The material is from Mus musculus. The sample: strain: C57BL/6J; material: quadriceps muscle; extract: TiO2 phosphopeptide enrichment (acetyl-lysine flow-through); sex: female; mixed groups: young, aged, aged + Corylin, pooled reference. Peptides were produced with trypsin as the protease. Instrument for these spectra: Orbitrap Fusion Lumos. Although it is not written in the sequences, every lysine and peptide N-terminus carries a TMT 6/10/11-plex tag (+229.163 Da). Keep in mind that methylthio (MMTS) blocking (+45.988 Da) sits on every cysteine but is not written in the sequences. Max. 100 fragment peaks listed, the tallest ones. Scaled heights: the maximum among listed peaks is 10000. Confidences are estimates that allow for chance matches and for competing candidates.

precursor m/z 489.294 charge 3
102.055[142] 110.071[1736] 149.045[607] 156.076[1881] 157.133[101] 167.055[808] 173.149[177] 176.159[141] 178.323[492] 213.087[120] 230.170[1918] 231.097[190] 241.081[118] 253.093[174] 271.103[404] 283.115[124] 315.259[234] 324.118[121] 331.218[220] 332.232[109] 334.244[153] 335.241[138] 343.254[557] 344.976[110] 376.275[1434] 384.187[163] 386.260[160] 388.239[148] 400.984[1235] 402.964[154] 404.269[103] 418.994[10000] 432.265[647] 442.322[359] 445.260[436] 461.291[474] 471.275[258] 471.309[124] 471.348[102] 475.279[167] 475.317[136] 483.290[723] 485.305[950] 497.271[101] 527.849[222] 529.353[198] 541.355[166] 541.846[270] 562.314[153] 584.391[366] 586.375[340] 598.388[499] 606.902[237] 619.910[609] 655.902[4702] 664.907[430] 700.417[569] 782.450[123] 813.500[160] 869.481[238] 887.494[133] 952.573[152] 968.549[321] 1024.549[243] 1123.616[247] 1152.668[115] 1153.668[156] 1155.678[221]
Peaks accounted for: 156.08 is y1 +H; 271.10 is y2 +D; 384.19 is y3 +L; 497.27 is y4 +I; 1024.55 is y9; 1123.62 is y10 +V; 562.31 is y10++; 343.25 is b1 +I; 442.32 is b2 +V; 529.35 is b3 +S; 586.38 is b4 +G; 700.42 is b5 +N; 813.50 is b6 +L; 485.31 is b7++ +R; 541.85 is b8++ +I; 598.39 is b9++ +L; 655.90 is b10++ +D; 253.09 is y2-H2O; 952.57 is b7-NH3; 315.26 is a1; 483.29 is precursor-H2O+++; 110.07 is immonium H; 230.17 is whole tag
Peptide candidates:
1. IVSGNLRILDH, 99%
PTMs: only the fixed ones; Formula: C62[13C]4H113N18[15N]O18; Intensity explained: 42%; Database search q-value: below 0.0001; Protein: UTP--glucose-1-phosphate uridylyltransferase (Ugp2, Q91ZJ5); Protein positions: 498-508; Residues whose order the peaks leave open: none